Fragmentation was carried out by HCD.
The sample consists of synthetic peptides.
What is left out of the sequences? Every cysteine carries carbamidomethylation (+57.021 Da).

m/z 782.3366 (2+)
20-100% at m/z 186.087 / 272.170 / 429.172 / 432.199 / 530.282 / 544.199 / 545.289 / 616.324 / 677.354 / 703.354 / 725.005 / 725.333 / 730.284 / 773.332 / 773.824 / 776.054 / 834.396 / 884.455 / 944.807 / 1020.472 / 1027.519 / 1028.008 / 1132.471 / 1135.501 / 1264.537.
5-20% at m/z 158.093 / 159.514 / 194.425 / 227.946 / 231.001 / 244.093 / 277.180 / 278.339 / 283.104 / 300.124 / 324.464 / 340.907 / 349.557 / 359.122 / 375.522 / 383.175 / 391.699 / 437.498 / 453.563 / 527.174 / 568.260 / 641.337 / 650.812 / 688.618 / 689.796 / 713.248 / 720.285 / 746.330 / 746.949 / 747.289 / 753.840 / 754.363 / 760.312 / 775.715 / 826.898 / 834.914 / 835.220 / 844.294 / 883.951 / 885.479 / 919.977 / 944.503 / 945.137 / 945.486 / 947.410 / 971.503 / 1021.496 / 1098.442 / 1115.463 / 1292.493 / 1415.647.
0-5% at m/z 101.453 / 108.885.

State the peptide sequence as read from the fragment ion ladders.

The precursor at m/z 782.3366 with charge 2+ has a neutral mass of 1562.659 Da.

Start at 19.018 (water plus a proton) and follow the y series from the C-terminus:
y2 272.170: +253.152 = perhaps P + R (order unknown)
y3 432.199: +160.029 = C(+57.02)
y4 545.289: +113.090 = L/I
y5 616.324: +71.035 = A
y6 703.354: +87.030 = S
y7 834.396: +131.042 = M
y8 1020.472: +186.076 = W
y9 1135.501: +115.029 = D
y10 1264.537: +129.036 = E
Remainder from the last y ion to MH+: 299.13 = a gap that this step does not resolve

b series, read from the N-terminus, starting from a proton (1.007):
b2 186.087: +185.080 = perhaps A + N, or G + Q (order unknown)
b4 429.172: +243.085 = perhaps D + Q, or E + N, or G + W (order unknown)
b5 544.199: +115.027 = D
b6 730.284: +186.085 = W
b ion 1132.471: +402.187 = a gap that this step does not resolve
b ion 1292.493: +160.022 = C(+57.02)
Interval from the last b ion to the full peptide (MH+ less H2O): 253.16 = perhaps P + R (order unknown)

b 186.087 plus y 1264.537 differs from the neutral mass plus two protons by 114.05 = N

These singly charged ions give only part of the sequence: [gap 185.080]NEDWMSALC[gap 253.152]. L stands for leucine or isoleucine, which have the same mass.

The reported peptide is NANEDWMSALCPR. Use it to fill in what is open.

- NA: calculated 185.080, observed 185.080
- PR: calculated 253.154, observed 253.152
Its calculated mass is 1562.661 Da, and the precursor gives 1562.659.

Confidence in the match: 0.99
Fragment assignments:
mz,ion
158.09,a2
186.09,b2
244.09,internal-NE
272.17,y2
283.10,b3-NH3
359.12,internal-NED
429.17,b4
432.20,y3
527.17,b5-NH3
544.20,b5
545.29,y4
568.26,y9++
616.32,y5
689.80,y11++
703.35,y6
713.25,b6-NH3
730.28,b6
773.33,p-H2O++
773.82,p-NH3++
834.40,y7
844.29,b7-NH3
1020.47,y8
1132.47,b10
1135.50,y9
1264.54,y10
1292.49,b11